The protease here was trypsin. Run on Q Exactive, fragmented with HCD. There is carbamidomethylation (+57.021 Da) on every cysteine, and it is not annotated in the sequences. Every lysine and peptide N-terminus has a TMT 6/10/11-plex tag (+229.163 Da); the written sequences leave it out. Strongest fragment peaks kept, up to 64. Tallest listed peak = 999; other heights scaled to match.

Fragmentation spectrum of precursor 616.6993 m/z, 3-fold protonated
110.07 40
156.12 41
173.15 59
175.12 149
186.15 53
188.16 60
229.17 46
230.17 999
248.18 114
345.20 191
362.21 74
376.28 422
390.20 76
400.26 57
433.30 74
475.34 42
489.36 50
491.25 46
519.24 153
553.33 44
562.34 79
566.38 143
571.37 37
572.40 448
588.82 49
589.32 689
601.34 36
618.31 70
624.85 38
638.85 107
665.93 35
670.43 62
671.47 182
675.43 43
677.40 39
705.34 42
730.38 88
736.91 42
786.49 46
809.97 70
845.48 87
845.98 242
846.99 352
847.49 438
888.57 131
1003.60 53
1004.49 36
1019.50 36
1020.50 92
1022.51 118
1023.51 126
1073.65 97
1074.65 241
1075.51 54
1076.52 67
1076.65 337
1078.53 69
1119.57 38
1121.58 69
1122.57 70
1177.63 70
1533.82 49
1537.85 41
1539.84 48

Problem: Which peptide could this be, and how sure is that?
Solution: CEVSKDVPVK (confidence 99%)

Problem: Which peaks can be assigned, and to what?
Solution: 376.28 (y1) | 475.34 (y2) | 572.40 (y3) | 671.47 (y4) | 786.49 (y5) | 390.20 (b1) | 519.24 (b2) | 618.31 (b3) | 705.34 (b4) | 1177.63 (b6) | 589.32 (b6^2) | 638.85 (b7^2) | 736.91 (b9^2) | 362.21 (a1) | 491.25 (a2) | 230.17 (cleaved tag)

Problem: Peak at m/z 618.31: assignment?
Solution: What appears at m/z 618.31 is b3, namely the first 3 residues (CEV), charge 1+.

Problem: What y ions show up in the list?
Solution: y1, y2, y3, y4 and y5.